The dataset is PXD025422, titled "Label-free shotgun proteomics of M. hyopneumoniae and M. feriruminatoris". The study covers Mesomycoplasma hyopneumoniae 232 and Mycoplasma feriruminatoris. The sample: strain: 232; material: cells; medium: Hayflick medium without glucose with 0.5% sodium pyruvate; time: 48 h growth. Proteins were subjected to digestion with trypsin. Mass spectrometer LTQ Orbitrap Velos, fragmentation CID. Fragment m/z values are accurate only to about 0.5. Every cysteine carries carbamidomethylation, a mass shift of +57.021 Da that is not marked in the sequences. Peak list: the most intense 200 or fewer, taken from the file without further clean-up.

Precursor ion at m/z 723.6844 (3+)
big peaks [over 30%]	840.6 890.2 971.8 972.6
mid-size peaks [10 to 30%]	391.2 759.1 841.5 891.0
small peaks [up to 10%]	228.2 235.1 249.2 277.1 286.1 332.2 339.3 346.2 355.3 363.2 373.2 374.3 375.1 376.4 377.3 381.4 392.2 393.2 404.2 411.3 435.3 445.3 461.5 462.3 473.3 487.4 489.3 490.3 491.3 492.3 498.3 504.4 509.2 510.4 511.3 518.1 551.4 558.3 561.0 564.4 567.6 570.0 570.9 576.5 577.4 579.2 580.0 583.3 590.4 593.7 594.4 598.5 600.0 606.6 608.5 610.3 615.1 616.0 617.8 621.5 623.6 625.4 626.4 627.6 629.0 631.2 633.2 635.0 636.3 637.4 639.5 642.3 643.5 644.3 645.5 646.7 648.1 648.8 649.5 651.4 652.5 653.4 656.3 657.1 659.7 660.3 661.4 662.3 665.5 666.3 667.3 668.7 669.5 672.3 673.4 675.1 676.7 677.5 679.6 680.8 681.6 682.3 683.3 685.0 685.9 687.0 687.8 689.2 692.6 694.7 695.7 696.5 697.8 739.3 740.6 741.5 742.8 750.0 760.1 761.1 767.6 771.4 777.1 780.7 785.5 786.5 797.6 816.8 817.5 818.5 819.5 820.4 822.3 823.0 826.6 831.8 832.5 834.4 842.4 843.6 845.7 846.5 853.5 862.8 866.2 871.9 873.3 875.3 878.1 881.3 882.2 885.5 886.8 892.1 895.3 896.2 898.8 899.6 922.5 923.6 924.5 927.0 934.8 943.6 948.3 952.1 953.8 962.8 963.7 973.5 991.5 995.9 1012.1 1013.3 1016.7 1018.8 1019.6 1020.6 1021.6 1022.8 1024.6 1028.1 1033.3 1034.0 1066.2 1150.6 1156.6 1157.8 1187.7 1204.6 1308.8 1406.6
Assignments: 391.2: b3, 392.2: b3+i, 490.3: b4, 491.3: b4+i, 510.4: y9^2, 570.0: y10-H2O^2, 648.1: y17^3, 672.3: y6, 673.4: y6+i, 685.9: y18^3, 759.1: y14^2, 840.6: y15^2, 890.2: y16^2, 971.8: y17^2, 1019.6: y9, 1020.6: y9+i
Best candidate: NLYVYSGSEHPHLGQNPEK
Assignment confidence: secure
Alternative assignments: none close
Modifications: none; Molecular formula: C96H141N27O31; Calculated mass: 2168.0287 Da; Intensity explained: 58%; Bond coverage: 7 of 18; Protein: Large ribosomal subunit protein uL13 (rplM, Q5ZZN5); Position in protein: 122-140; Protein's organism: Mesomycoplasma hyopneumoniae; Neutral mass: 2168.031 Da